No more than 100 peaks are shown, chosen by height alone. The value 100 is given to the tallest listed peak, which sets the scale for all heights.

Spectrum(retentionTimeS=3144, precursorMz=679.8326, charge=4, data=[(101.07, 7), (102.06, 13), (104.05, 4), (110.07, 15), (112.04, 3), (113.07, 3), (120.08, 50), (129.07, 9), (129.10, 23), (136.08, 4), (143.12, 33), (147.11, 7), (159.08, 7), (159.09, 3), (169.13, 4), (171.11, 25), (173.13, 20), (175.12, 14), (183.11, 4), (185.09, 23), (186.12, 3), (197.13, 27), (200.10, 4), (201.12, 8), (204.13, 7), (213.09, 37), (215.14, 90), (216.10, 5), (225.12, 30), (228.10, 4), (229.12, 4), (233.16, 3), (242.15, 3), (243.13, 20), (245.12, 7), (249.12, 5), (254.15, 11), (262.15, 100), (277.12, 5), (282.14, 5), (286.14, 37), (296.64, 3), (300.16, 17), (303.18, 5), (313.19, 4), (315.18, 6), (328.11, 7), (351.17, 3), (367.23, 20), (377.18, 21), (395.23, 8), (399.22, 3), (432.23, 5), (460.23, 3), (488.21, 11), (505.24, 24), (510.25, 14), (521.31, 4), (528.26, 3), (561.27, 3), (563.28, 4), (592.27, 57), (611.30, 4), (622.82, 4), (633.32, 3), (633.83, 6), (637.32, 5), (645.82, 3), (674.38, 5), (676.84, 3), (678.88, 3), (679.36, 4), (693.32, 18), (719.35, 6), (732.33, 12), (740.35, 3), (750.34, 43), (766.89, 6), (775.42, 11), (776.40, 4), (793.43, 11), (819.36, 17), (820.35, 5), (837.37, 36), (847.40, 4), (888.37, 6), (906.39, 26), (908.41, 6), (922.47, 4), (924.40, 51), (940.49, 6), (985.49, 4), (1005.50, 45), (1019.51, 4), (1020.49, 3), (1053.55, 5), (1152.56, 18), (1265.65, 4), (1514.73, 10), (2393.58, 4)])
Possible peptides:
1) ELGLDPDPSKHTIEFLSSGTSQDSR (confidence 99%)
Calculated monoisotopic mass: 2715.2988 Da; Precursor error: +0.9 ppm; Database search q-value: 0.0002; From protein: Oligopeptide ABC transporter substrate-bindingprotein (TPE_2092, S6A4N0); Neutral mass: 2715.301 Da
Peak labels:
262.15  y2
215.14  a2
592.27  y5
924.40  y9
120.08  imm F
750.34  y7
213.09  int(DP)
286.14  int(GLD)
837.37  y8
143.12  int(LG-CO)
225.12  b2-H2O
906.39  y9-H2O
171.11  int(LG)
505.24  y4
185.09  int(PS)
377.18  y3
243.13  b2
173.13  int(LS-CO)
1152.56  y21++
693.32  y6
819.36  y8-H2O
300.16  b3
110.07  imm H
510.25  b5-H2O
175.12  y1
102.06  a1
732.33  y7-H2O
488.21  y4-NH3
1514.73  b14-H2O
395.23  b4-H2O
201.12  int(LS)
101.07  imm Q
245.12  y2-NH3
159.08  int(GT)
328.11  int(DPD)
940.49  b17++
766.89  b14++
216.10  int(SQ)
820.35  y8-NH3
637.32  b12-NH3++
277.12  int(EF)
282.14  b3-H2O
249.12  int(EF-CO)
229.12  int(LD)
183.11  int(LS-H2O)
313.19  int(PSK)
645.82  b12++
740.35  b7
528.26  b5
296.64  y5++
399.22  int(LGLD)

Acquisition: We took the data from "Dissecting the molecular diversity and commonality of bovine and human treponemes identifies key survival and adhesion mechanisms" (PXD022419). Recorded for this sample: organism: Treponema pedis; material: cell pellet. Enzyme: trypsin. Acquisition was done on Q Exactive.